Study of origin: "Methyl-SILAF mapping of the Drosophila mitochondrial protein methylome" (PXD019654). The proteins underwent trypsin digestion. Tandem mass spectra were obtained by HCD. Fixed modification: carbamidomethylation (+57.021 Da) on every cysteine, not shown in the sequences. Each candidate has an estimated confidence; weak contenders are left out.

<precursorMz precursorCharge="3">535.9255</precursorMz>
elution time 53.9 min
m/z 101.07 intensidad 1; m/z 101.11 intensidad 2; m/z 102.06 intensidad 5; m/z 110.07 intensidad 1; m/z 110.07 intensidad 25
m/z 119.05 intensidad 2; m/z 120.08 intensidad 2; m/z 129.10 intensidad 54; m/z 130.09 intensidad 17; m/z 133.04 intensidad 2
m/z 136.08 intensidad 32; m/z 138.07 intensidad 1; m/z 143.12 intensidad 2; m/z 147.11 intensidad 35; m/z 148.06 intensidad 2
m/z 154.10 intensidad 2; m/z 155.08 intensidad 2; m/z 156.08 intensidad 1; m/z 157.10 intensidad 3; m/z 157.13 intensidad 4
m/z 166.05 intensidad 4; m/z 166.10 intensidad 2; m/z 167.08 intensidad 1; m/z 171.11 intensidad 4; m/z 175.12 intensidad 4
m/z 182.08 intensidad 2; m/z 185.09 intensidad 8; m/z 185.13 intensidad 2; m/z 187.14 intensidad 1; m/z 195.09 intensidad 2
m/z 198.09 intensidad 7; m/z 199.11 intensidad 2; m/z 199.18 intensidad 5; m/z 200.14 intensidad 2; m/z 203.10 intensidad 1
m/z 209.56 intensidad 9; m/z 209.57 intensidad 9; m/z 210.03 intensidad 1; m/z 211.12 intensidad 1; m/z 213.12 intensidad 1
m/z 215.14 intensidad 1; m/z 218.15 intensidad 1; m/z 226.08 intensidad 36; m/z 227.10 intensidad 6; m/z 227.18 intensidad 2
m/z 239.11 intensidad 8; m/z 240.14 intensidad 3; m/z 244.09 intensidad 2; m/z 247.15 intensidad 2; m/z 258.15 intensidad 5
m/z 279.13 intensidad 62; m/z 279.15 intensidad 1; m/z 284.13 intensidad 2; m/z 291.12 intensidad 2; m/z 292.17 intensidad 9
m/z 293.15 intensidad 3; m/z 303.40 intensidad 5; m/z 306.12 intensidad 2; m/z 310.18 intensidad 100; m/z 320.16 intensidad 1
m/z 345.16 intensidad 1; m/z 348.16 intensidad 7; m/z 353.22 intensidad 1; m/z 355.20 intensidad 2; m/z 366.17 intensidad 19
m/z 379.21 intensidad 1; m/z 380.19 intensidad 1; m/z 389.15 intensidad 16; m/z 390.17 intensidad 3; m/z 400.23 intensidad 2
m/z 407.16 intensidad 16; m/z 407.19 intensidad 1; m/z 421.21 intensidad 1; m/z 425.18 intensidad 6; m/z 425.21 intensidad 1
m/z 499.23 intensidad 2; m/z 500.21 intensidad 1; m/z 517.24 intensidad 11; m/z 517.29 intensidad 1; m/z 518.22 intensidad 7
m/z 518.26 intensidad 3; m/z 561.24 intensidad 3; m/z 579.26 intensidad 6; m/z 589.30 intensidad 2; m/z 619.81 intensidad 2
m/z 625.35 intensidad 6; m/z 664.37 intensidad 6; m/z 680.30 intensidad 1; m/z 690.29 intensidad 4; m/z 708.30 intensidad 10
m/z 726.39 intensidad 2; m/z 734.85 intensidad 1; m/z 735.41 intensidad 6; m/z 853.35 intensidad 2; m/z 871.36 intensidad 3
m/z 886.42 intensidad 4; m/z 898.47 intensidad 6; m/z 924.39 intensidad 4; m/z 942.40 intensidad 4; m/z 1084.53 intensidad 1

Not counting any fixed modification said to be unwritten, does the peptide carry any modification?
No, there is none to report.

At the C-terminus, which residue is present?
That is lysine (K).

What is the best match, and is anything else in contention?
HTEGPGEYAKPEYK
Confidence in the match: 0.99

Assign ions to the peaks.
y2 (310.18) | y1-H2O (129.10) | y1 (147.11) | Imm-Y (136.08) | Imm-H (110.07) | y1-NH3 (130.09) | b7 (708.30) | y2-H2O (292.17) | b2 (239.11) | int PGEYA (518.22) | int PE (227.10) | y6 (735.41) | b4 (425.18) | b6 (579.26) | y7 (898.47) | y5 (664.37) | Imm-E (102.06) | b7-H2O (690.29) | b9 (942.40) | b9-H2O (924.39) | y4-H2O (518.26) | b6-H2O (561.24) | int PEY (390.17) | y2-NH3 (293.15) | b8 (871.36) | int EGP (284.13) | int PE-CO (199.11) | b8-H2O (853.35) | int KPE (355.20) | int GP (155.08) | y11++ (619.81) | int AK (200.14) | Imm-K (101.11) | a7 (680.30) | y9 (1084.53) | a2 (211.12) | y3-H2O (421.21) | y13++ (734.85)

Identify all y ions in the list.
y1, y2, y5, y6, y7, y9, y11 and y13.

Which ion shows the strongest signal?
The ion y2 accounts for m/z 310.18: the last 2 residues (YK), charge 1+.

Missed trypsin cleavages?
No missed cleavages.